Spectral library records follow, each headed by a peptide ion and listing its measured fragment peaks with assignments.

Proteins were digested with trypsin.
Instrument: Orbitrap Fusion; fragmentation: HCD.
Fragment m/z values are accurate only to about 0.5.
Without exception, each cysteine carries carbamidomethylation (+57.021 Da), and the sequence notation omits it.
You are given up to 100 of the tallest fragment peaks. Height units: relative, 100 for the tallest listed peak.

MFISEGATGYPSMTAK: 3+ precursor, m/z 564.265
129.07 5
130.07 3
136.06 67 immonium Y
137.10 5
147.04 5 y1
159.04 13
173.13 4
185.03 5
187.12 9
193.14 5
197.08 3
201.08 4
206.08 5
212.12 3
233.16 5
249.12 4
251.13 20 a2
252.12 4
258.10 4
279.08 12 b2
280.13 3
294.26 4
316.10 4
317.71 38 y6^2+
319.00 9 y3
343.22 4
371.17 4
373.19 4
389.05 3
392.10 5 b3
396.13 3
399.28 7
409.27 5
410.26 9 b8-18^2+
417.14 8
419.23 4
428.11 3
438.46 4
439.35 4
444.38 3
450.21 6 y4
458.20 4
467.14 4
470.26 5
471.41 30
479.22 4 b4
488.22 6
501.97 3
503.16 4
508.40 5
515.03 20
523.28 3
533.19 5
534.10 4
537.32 10 y5
541.30 3
547.30 5
555.39 5
558.91 3
571.34 11
572.29 4
588.59 4
590.31 4 b5-18
605.30 4
616.33 10 y6-18
617.41 3 y6-18 M+1
634.34 100 y6
635.34 28 y6 M+1
636.28 7
641.71 6
646.92 3
648.11 4
663.40 4
665.28 6 b6
684.49 6
685.59 6
689.38 4
706.41 4
718.36 4 b7-18
734.49 4
736.36 4 b7
763.32 5
767.54 5
797.43 9 y7
798.34 5 y7 M+1
813.50 4
814.44 4
818.44 4
854.40 20 y8
855.45 8 y8 M+1
858.58 4
876.39 5
877.35 3
894.37 3 b9
931.50 5
941.54 4
942.42 5
943.44 7
955.47 6 y9
1065.49 4
Assignment confidence: 0.99

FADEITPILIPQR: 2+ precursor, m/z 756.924
120.21 4
136.07 8
160.10 6
175.04 9 y1
185.10 5
186.10 5
191.07 10 a2
199.10 5
215.25 7
217.10 6
219.15 8 b2
226.04 6
227.09 5
230.01 5
245.05 9
263.11 5
265.97 4
288.06 6
312.19 4
313.24 5
316.14 7 b3-18
334.12 17 b3
340.08 4
341.39 4
358.07 6
400.23 45 y3
401.10 6 y3 M+1
415.01 5
418.82 12 y7^2+
429.40 6
430.97 6
433.31 5
435.26 10 a4
445.22 4 b4-18
447.25 4
451.24 4
461.34 6
462.48 5
463.31 20 b4
502.02 5
513.29 14 y4
521.19 6
530.40 8
531.12 4
538.29 5
539.22 9
540.27 4
541.24 7
542.27 5
545.02 6
546.25 5
548.17 11 a5
557.07 4
558.12 4
564.27 7
576.22 7 b5
577.56 6
588.12 6
590.91 4
604.33 5
609.97 7
613.04 5
626.35 10 y5
629.32 7
630.94 5
640.62 4
659.47 6
677.21 6
681.55 5
686.64 5
693.89 5
697.36 5
702.23 5
739.75 4
747.91 5
759.45 5
778.88 4
781.89 4
790.39 4
808.32 4
809.11 6
814.88 4
836.56 100 y7
837.63 25 y7 M+1
838.61 4
850.79 4
859.30 4
893.48 6
906.45 7
937.59 71 y8
938.56 22 y8 M+1
953.51 5
994.61 5
1050.67 21 y9
1051.61 8 y9 M+1
1052.62 5
1056.07 5
1179.75 8 y10
1294.86 7
1295.72 5
Assignment confidence: 0.99